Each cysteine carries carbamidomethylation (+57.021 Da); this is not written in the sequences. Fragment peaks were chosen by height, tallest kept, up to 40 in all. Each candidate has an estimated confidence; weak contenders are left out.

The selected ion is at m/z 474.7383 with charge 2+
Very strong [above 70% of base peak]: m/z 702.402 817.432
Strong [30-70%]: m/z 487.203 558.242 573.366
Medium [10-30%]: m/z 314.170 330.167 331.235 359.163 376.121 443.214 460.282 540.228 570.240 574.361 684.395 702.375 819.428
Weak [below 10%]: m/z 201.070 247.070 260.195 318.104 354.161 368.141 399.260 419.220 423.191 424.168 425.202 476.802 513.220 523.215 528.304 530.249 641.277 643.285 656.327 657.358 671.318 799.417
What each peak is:
260.195,y2
331.235,y3
460.282,y4
573.366,y5
702.402,y6
817.432,y7
247.070,b2
376.121,b3
684.395,y6-18
799.417,y7-18
314.170,int. LEA
443.214,int. ELEA
487.203,int. DELE
ID: MDELEAIK
How sure: 99%
Molecular formula: C40H69N9O15S; Precursor error: -1.4 ppm; Explained intensity: 59%; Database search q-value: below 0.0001; Source protein: Chemotaxis protein CheA (cheAI, A0A0H3C5E9); Position in protein: 1-8; Taxon: Caulobacter vibrioides

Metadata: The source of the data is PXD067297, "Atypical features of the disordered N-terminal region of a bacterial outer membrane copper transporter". Material from Caulobacter vibrioides NA1000 was analysed. The sample: strain: NA1000; medium: PYE. Proteins were cut into peptides with trypsin. Tandem mass spectra were obtained on timsTOF Pro.